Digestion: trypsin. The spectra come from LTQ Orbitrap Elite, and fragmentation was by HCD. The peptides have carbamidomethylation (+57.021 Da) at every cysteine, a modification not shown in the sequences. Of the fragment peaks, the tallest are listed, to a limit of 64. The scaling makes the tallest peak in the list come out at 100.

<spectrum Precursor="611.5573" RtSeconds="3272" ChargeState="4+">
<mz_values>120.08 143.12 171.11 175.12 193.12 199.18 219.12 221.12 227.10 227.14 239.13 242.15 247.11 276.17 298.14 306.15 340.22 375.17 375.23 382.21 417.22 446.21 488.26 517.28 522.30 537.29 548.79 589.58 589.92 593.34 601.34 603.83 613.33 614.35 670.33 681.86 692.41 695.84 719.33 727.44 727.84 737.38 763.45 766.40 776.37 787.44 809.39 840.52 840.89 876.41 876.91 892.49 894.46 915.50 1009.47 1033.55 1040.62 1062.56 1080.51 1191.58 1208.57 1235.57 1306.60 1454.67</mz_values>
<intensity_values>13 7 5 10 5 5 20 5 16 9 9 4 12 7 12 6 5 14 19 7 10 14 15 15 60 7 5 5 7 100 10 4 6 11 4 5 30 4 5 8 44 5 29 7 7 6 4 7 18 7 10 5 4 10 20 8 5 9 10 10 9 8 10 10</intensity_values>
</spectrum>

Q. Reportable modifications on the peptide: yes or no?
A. Yes. On the peptide: oxidation on M1.

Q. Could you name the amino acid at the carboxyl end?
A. It is arginine (R).

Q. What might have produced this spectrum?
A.
  M[+15.9949]VQAPIFHVNADDPEAVAFVTR | confident

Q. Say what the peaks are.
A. 120.08 is imm(F), 143.12 is AV-CO internal, 171.11 is AV internal, 175.12 is y1+, 219.12 is a2+, 227.10 is PE internal, 242.15 is AVA internal, 247.11 is b2+, 276.17 is y2+, 298.14 is PEA internal, 375.17 is b3+, 375.23 is y3+, 382.21 is b4-CH4SO+, 446.21 is b4+, 522.30 is y4+, 593.34 is y5+, 670.33 is b12++, 692.41 is y6+, 727.84 is b13++, 763.45 is y7+, 776.37 is b14++, 840.89 is b15++, 876.41 is b16++, 876.91 is b16++ isotope, 892.49 is y8+, 1454.67 is b13+

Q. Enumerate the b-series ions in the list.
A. b2, b3, b4, b12, b13, b14, b15 and b16.

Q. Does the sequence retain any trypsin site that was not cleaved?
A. Count: 0.

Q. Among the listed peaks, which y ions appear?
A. y1, y2, y3, y4, y5, y6, y7 and y8.

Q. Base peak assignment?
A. m/z 593.34: y5+, the last 5 residues (AFVTR), charge 1+.